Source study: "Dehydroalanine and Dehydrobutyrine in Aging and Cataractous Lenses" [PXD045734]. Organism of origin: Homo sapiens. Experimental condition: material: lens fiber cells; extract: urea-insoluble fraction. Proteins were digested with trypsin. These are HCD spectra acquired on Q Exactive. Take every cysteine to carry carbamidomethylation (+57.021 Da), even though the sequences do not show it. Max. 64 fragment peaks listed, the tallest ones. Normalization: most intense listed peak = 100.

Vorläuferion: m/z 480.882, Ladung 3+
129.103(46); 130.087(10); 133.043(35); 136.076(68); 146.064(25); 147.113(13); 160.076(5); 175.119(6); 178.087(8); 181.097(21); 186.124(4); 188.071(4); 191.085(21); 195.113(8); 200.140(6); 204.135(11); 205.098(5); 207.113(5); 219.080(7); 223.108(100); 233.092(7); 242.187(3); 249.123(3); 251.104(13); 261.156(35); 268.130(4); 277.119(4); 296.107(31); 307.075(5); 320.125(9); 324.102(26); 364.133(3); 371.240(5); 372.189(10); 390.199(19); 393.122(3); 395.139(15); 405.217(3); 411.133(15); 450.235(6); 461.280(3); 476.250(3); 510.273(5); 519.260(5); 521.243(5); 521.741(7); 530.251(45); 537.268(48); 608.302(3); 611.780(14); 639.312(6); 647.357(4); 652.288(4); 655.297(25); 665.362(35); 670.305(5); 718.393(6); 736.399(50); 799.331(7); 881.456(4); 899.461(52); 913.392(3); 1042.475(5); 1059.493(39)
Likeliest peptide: MSYCYAKFEGGK [0.99]
PTMs: only the fixed ones
Intensity explained: 86%
Backbone bonds with an ion: 11 of 11
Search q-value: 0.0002
Precursor neutral mass: 1439.624 Da
Assignments:
129.103(46) y1-H2O+; 130.087(10) y1-NH3+; 133.043(35) immonium C(cam); 136.076(68) immonium Y; 146.064(25) unknown; 147.113(13) y1+; 160.076(5) unknown; 175.119(6) unknown; 178.087(8) unknown; 181.097(21) unknown; 186.124(4) y2-H2O+; 188.071(4) unknown; 191.085(21) a2+; 195.113(8) unknown; 200.140(6) int. AK; 204.135(11) y2+; 205.098(5) unknown; 207.113(5) unknown; 219.080(7) b2+; 223.108(100) int. SY-CO; 233.092(7) int. SY-H2O; 242.187(3) unknown; 249.123(3) int. FE-CO; 251.104(13) int. SY; 261.156(35) y3+; 268.130(4) unknown; 277.119(4) int. FE; 296.107(31) int. YC-CO; 307.075(5) unknown; 320.125(9) unknown; 324.102(26) int. YC; 364.133(3) b3-H2O+; 371.240(5) unknown; 372.189(10) y4-H2O+; 390.199(19) y4+; 393.122(3) int. SYC-H2O; 395.139(15) int. CYA; 405.217(3) int. KFE; 411.133(15) int. SYC; 450.235(6) y8++; 461.280(3) unknown; 476.250(3) int. AKFE; 510.273(5) int. YAKF; 519.260(5) y5-H2O+; 521.243(5) y9-H2O++; 521.741(7) y9-NH3++; 530.251(45) y9++; 537.268(48) y5+; 608.302(3) unknown; 611.780(14) y10++; 639.312(6) unknown; 647.357(4) y6-H2O+; 652.288(4) unknown; 655.297(25) y11++; 665.362(35) y6+; 670.305(5) unknown; 718.393(6) y7-H2O+; 736.399(50) y7+; 799.331(7) unknown; 881.456(4) y8-H2O+; 899.461(52) y8+; 913.392(3) unknown; 1042.475(5) y9-NH3+; 1059.493(39) y9+